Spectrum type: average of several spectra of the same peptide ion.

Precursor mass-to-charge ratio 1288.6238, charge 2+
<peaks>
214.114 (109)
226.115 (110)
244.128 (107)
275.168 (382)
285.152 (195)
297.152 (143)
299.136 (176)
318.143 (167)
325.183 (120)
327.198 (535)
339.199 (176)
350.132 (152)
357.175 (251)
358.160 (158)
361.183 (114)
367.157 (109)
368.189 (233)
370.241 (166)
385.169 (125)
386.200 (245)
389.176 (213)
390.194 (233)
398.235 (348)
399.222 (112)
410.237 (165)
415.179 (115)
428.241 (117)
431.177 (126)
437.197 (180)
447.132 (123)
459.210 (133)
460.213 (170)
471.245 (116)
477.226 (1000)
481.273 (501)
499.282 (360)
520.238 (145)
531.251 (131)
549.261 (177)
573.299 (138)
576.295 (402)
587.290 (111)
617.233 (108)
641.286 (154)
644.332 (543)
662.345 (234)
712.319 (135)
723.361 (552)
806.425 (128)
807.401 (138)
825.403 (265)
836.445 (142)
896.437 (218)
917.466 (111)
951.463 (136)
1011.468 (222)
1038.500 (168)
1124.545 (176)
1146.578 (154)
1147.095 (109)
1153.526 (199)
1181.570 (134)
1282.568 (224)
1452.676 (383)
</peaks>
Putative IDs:
* AAIAATYYADLGIEDSDIFVSDGAK - 0.99
Modifications: none
Calculated mass: 2575.2330 Da
Bond coverage: 19 of 24
Explained peaks:
mz,ion
226.115,int AAT-H2O
244.128,int AAT
275.168,y3
327.198,b4
350.132,int YAD
357.175,int ADLG
358.160,int IED
370.241,a5
390.194,y4
398.235,b5
399.222,int DLGI
415.179,int GIED
431.177,int DSDI
447.132,int EDSD
459.210,y5-H2O
477.226,y5
481.273,b6-H2O
499.282,b6
576.295,y6
644.332,b7-H2O
662.345,b7
723.361,y7
807.401,b8-H2O
825.403,b8
836.445,y8
896.437,b9
951.463,y9
1011.468,b10
1038.500,y10
1124.545,b11
1153.526,y11
1181.570,b12
1282.568,y12
1452.676,y14

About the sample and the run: Sample origin: Zea mays. Fragmentation technique: CID.